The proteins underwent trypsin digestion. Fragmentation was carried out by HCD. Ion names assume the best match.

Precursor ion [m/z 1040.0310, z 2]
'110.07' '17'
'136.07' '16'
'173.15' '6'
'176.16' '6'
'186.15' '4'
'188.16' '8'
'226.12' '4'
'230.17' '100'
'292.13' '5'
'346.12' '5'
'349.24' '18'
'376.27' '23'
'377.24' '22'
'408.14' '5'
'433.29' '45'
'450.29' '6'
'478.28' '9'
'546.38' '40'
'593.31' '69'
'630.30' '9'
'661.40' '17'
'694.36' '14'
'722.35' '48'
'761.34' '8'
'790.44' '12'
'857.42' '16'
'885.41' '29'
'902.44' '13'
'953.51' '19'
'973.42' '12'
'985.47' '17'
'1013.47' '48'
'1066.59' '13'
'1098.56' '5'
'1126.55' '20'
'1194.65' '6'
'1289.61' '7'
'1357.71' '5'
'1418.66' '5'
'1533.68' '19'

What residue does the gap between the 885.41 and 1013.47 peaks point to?
Spacing 128.06 -> glutamine (Q), residue mass 128.06.

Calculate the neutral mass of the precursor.
Take the m/z, subtract 1.00728, multiply what remains by 2, and you get 2078.047 Da.

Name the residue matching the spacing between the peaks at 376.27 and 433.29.
The gap comes to 57.02. The residue that fits is glycine (G), residue mass 57.02.

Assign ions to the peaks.
y1 (376.27), y2 (433.29), y3 (546.38), y4 (661.40), y5 (790.44), y6 (953.51), y7 (1066.59), y8 (1194.65), y9 (1357.71), b1 (377.24), b2 (478.28), b3 (593.31), b4 (722.35), b5 (885.41), b6 (1013.47), b7 (1126.55), b8 (1289.61), b9 (1418.66), b10 (1533.68), a1 (349.24), a2 (450.29), a4 (694.36), a5 (857.42), a6 (985.47), a7 (1098.56), int YQ (292.13), int TDE (346.12), int DEY (408.14), immonium Y (136.07), cleaved tag (230.17)

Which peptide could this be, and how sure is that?
(tmt)-FTDEYQLYEDIGK(tmt) [very strong, 99%]

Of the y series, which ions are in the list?
y1, y2, y3, y4, y5, y6, y7, y8 and y9.

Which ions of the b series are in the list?
b1, b2, b3, b4, b5, b6, b7, b8, b9 and b10.

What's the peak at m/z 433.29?
The peak at m/z 433.29 is y2: the last 2 residues (GK), charge 1+.